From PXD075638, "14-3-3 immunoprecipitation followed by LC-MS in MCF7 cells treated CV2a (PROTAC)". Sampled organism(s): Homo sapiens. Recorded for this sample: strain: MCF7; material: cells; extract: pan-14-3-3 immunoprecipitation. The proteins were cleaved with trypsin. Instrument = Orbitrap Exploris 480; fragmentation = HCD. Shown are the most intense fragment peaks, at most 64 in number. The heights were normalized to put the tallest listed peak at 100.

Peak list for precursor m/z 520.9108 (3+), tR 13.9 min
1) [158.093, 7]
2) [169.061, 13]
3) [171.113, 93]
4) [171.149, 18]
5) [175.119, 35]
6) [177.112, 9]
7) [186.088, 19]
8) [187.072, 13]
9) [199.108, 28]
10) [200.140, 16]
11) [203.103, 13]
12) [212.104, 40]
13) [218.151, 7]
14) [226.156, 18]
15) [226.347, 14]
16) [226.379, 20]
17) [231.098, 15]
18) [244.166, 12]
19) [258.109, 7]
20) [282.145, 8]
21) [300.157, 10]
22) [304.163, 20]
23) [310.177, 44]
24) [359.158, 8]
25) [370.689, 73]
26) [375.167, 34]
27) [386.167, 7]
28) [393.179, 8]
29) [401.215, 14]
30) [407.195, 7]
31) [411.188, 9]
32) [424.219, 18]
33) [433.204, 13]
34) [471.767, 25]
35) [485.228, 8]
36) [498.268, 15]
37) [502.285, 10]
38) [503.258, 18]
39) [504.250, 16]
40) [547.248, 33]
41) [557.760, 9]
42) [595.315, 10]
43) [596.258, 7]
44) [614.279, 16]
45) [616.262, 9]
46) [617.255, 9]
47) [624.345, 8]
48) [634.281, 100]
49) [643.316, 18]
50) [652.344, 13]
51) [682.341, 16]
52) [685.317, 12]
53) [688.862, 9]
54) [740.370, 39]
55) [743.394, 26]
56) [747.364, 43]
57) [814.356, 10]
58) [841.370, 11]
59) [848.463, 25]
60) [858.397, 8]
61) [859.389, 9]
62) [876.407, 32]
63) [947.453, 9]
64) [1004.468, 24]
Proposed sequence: (+27.99)-AVTEQGAELSNEER, 0.55 / AVT(+27.99)EQGAELSNEER, 0.35
Protein: 14-3-3 protein theta (YWHAQ, P27348) | Location: 28-41 | Observed mass: 1559.711 Da
Labelled peaks (top candidate):
1) [158.093, 7] y1-17
2) [169.061, 13] ?
3) [171.113, 93] a2
4) [171.149, 18] ?
5) [175.119, 35] y1
6) [177.112, 9] ?
7) [186.088, 19] int(QG)
8) [187.072, 13] ?
9) [199.108, 28] b2
10) [200.140, 16] ?
11) [203.103, 13] int(TE-28)
12) [212.104, 40] ?
13) [218.151, 7] ?
14) [226.156, 18] ?
15) [226.347, 14] ?
16) [226.379, 20] ?
17) [231.098, 15] int(TE)
18) [244.166, 12] ?
19) [258.109, 7] int(EQ)
20) [282.145, 8] b3-18
21) [300.157, 10] b3
22) [304.163, 20] y2
23) [310.177, 44] ?
24) [359.158, 8] int(TEQ)
25) [370.689, 73] ?
26) [375.167, 34] ?
27) [386.167, 7] int(EQGA)
28) [393.179, 8] ?
29) [401.215, 14] ?
30) [407.195, 7] ?
31) [411.188, 9] b4-18
32) [424.219, 18] ?
33) [433.204, 13] y3
34) [471.767, 25] ?
35) [485.228, 8] ?
36) [498.268, 15] ?
37) [502.285, 10] ?
38) [503.258, 18] ?
39) [504.250, 16] ?
40) [547.248, 33] y4
41) [557.760, 9] y10-18^2
42) [595.315, 10] ?
43) [596.258, 7] ?
44) [614.279, 16] b6
45) [616.262, 9] ?
46) [617.255, 9] y5-17
47) [624.345, 8] ?
48) [634.281, 100] y5
49) [643.316, 18] ?
50) [652.344, 13] ?
51) [682.341, 16] ?
52) [685.317, 12] b7
53) [688.862, 9] ?
54) [740.370, 39] ?
55) [743.394, 26] ?
56) [747.364, 43] y6
57) [814.356, 10] b8
58) [841.370, 11] ?
59) [848.463, 25] ?
60) [858.397, 8] y7-18
61) [859.389, 9] y7-17
62) [876.407, 32] y7
63) [947.453, 9] y8
64) [1004.468, 24] y9